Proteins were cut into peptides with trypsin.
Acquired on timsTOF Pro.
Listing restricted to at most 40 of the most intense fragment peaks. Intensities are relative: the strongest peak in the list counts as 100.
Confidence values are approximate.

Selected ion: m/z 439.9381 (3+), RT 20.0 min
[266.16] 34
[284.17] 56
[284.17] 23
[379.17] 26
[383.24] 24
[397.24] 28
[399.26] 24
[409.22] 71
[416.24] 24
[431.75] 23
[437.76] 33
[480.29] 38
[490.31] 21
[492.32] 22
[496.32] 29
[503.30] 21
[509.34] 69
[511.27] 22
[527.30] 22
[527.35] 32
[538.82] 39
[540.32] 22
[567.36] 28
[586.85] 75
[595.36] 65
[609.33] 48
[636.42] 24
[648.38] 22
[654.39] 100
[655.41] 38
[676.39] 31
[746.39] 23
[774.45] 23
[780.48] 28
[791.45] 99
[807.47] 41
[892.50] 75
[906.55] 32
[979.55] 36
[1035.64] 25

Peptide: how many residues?
Its length is 12 residues.

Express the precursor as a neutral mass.
1316.792 Da; that is (m/z − 1.00728) times 3.

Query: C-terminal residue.
That is lysine (K).

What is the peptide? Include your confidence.
#1 KLALTHSALVHK - 99%

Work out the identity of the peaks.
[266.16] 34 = y2-H2O
[284.17] 56 = ?
[284.17] 23 = y2
[379.17] 26 = ?
[383.24] 24 = y3
[397.24] 28 = y11^3+
[399.26] 24 = internal LALT
[409.22] 71 = internal HSAL
[416.24] 24 = ?
[431.75] 23 = ?
[437.76] 33 = y8-H2O^2+
[480.29] 38 = ?
[490.31] 21 = ?
[492.32] 22 = ?
[496.32] 29 = y4
[503.30] 21 = y9^2+
[509.34] 69 = b5-H2O
[511.27] 22 = ?
[527.30] 22 = ?
[527.35] 32 = b5
[538.82] 39 = y10^2+
[540.32] 22 = ?
[567.36] 28 = y5
[586.85] 75 = y11-NH3^2+
[595.36] 65 = y11^2+
[609.33] 48 = ?
[636.42] 24 = ?
[648.38] 22 = ?
[654.39] 100 = y6
[655.41] 38 = ?
[676.39] 31 = ?
[746.39] 23 = ?
[774.45] 23 = ?
[780.48] 28 = ?
[791.45] 99 = y7
[807.47] 41 = ?
[892.50] 75 = y8
[906.55] 32 = ?
[979.55] 36 = ?
[1035.64] 25 = ?